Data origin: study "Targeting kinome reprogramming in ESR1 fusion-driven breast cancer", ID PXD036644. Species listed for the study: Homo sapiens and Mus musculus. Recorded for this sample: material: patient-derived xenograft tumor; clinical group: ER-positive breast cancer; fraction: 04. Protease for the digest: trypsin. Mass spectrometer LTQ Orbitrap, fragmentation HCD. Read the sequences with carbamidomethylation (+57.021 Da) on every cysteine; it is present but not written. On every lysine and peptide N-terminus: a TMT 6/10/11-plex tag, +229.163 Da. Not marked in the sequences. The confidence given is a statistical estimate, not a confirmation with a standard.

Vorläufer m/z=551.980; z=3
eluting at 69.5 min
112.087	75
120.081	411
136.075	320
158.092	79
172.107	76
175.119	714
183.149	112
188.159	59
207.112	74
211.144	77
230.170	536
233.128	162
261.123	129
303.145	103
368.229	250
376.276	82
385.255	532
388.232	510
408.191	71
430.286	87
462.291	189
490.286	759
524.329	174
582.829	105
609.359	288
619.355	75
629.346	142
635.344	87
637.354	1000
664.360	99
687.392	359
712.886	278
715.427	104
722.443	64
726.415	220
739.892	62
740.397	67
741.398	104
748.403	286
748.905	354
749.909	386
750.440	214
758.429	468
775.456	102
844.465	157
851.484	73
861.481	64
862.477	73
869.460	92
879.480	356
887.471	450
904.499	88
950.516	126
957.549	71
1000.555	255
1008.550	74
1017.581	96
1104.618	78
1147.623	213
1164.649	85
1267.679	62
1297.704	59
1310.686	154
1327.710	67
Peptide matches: {"PYFLEAYRPIR": "confident, 99%"}
Elemental formula: C77[13C]4H121N18[15N]O18 | Theoretical neutral mass: 1652.9242 Da | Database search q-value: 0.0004 | Observed mass: 1652.918 Da | Order not fixed by the main ion series: Y7-R8, P9-I10
Marked peaks: {"175.119": "y1", "385.255": "y3", "775.456": "y6", "388.232": "y6^2", "904.499": "y7", "1017.581": "y8", "1164.649": "y9", "582.829": "y9^2", "1327.710": "y10", "664.360": "y10^2", "490.286": "b2", "637.354": "b3", "750.440": "b4", "879.480": "b5", "950.516": "b6", "635.344": "b8^2", "158.092": "y1-NH3", "368.229": "y3-NH3", "524.329": "y4-NH3", "687.392": "y5-NH3", "758.429": "y6-NH3", "887.471": "y7-NH3", "1000.555": "y8-NH3", "1147.623": "y9-NH3", "1310.686": "y10-NH3", "462.291": "a2", "609.359": "a3", "722.443": "a4", "851.484": "a5", "183.149": "internal PI-CO", "211.144": "internal PI", "112.087": "imm. R-NH3", "120.081": "imm. F", "136.075": "imm. Y", "230.170": "cleaved tag"}